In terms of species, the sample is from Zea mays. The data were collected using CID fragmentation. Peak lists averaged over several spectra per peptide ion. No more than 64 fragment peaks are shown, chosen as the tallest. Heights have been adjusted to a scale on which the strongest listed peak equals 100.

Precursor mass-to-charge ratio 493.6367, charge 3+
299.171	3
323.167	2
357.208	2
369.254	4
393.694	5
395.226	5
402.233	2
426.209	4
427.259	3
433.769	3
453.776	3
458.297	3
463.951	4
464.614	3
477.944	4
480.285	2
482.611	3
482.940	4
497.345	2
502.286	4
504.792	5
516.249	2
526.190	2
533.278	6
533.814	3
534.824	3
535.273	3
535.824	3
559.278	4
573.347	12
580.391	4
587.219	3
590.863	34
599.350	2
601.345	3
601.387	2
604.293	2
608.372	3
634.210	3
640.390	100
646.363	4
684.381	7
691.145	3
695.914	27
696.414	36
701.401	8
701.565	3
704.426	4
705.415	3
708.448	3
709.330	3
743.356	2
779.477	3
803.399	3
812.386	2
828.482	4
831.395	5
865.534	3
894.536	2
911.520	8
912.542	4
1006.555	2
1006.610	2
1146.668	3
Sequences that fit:
- AQVLRPLQWVLR: confident
Elemental formula: C69H115N21O15 | Monoisotopic mass: 1477.8882 Da | Backbone bonds with an ion: 6 of 11 | Order not shown by the fragments: L4-R5, P6-L7, W9-R12
Peak assignments:
299.171	3 <b(3)>
323.167	2 <unassigned>
357.208	2 <unassigned>
369.254	4 <y(3)-H2O>
393.694	5 <unassigned>
395.226	5 <b(4)-NH3>
402.233	2 <unassigned>
426.209	4 <unassigned>
427.259	3 <unassigned>
433.769	3 <unassigned>
453.776	3 <b(8)++>
458.297	3 <unassigned>
463.951	4 <unassigned>
464.614	3 <unassigned>
477.944	4 <unassigned>
480.285	2 <unassigned>
482.611	3 <unassigned>
482.940	4 <unassigned>
497.345	2 <unassigned>
502.286	4 <unassigned>
504.792	5 <unassigned>
516.249	2 <unassigned>
526.190	2 <unassigned>
533.278	6 <unassigned>
533.814	3 <unassigned>
534.824	3 <unassigned>
535.273	3 <unassigned>
535.824	3 <unassigned>
559.278	4 <unassigned>
573.347	12 <y(4)>
580.391	4 <unassigned>
587.219	3 <unassigned>
590.863	34 <y(9)++>
599.350	2 <unassigned>
601.345	3 <unassigned>
601.387	2 <unassigned>
604.293	2 <unassigned>
608.372	3 <unassigned>
634.210	3 <unassigned>
640.390	100 <y(10)++>
646.363	4 <unassigned>
684.381	7 <y(5)-NH3>
691.145	3 <unassigned>
695.914	27 <y(11)-NH3++>
696.414	36 <y(11)-NH3++ isotope>
701.401	8 <y(5)>
701.565	3 <unassigned>
704.426	4 <y(11)++>
705.415	3 <unassigned>
708.448	3 <unassigned>
709.330	3 <unassigned>
743.356	2 <unassigned>
779.477	3 <unassigned>
803.399	3 <unassigned>
812.386	2 <unassigned>
828.482	4 <unassigned>
831.395	5 <unassigned>
865.534	3 <unassigned>
894.536	2 <unassigned>
911.520	8 <y(7)>
912.542	4 <unassigned>
1006.555	2 <unassigned>
1006.610	2 <unassigned>
1146.668	3 <unassigned>